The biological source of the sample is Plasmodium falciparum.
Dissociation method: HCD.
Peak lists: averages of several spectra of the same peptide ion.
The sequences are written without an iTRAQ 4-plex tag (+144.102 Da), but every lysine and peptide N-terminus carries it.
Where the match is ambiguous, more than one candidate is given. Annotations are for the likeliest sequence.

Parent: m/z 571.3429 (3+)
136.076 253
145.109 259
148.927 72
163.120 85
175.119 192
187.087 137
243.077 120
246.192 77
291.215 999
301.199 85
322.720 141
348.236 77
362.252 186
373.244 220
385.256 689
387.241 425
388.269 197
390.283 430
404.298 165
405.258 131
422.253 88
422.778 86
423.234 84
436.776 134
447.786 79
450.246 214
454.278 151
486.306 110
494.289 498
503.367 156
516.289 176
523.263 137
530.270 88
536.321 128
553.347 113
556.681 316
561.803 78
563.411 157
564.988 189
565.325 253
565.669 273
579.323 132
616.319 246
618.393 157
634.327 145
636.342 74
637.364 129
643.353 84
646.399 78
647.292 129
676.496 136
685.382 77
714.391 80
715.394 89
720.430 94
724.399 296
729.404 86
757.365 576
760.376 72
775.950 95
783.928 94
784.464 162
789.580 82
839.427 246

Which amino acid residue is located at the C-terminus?
Lysine, i.e. K.

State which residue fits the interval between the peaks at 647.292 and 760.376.
A difference of 113.084 is observed; it matches leucine or isoleucine (L/I), residue mass 113.084.

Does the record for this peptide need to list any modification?
No, none.

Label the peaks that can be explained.
* 291.22 = y1 +K
* 563.41 = y2 +K
* 676.50 = y3 +L
* 789.58 = y4 +I
* 720.43 = y9++
* 647.29 = b4
* 760.38 = b5 +L
* 646.40 = y8-NH3++
* 565.67 = prec-NH3+++
* 136.08 = imm Y
* 145.11 = tag ion

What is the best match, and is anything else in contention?
#1 QMNELYILKK	0.99

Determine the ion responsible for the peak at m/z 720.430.
At m/z 720.430 the ion is y9++, which denotes the last 9 residues (MNELYILKK), charge 2+.

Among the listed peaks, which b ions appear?
b4 and b5.

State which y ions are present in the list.
y1, y2, y3, y4 and y9.

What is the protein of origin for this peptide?
GRIP and coiled-coil domain-containing protein (PF3D7_0305200, O97237), residues 754 to 763.